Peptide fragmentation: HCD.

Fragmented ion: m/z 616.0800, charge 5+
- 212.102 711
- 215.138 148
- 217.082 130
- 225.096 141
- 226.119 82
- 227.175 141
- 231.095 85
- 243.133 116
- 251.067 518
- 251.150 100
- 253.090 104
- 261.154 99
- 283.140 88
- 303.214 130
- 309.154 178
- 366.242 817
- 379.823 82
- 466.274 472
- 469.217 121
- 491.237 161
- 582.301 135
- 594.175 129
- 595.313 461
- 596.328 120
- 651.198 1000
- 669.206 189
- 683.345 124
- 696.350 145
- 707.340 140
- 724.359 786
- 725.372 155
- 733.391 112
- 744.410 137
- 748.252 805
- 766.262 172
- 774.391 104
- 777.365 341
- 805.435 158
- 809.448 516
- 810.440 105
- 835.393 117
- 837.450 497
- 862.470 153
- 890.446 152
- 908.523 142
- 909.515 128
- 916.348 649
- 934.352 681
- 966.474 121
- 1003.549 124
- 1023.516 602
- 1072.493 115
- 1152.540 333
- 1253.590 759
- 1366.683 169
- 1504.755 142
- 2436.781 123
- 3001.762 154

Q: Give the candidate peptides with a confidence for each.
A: EDDDHGPPAPPNPFSHLTEGELEEYKR (99%)

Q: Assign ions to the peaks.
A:
int PN	212.102
int LT	215.138
a(2)	217.082
int SH	225.096
int TE	231.095
int EL	243.133
int HL	251.150
int DH	253.090
y(2)	303.214
int PPN	309.154
y(3)	466.274
int PFSH	469.217
int PFSHL	582.301
b(5)-H2O	594.175
y(4)	595.313
b(6)-H2O	651.198
b(6)	669.206
int PFSHLT	683.345
y(5)-NH3	707.340
y(5)	724.359
b(7)-H2O	748.252
b(7)	766.262
y(6)	837.450
b(9)-H2O	916.348
b(9)	934.352
y(7)	966.474
y(8)	1023.516
y(9)	1152.540
y(10)	1253.590
y(11)	1366.683

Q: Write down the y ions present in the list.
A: y2, y3, y4, y5, y6, y7, y8, y9, y10 and y11.

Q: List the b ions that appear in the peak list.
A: b6, b7 and b9.

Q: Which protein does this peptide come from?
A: Gamma-adducin (ADD3, Q9UEY8), residues 541 to 567.

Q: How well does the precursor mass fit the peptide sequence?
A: theoretical_mz=616.0842; error=-6.8 ppm.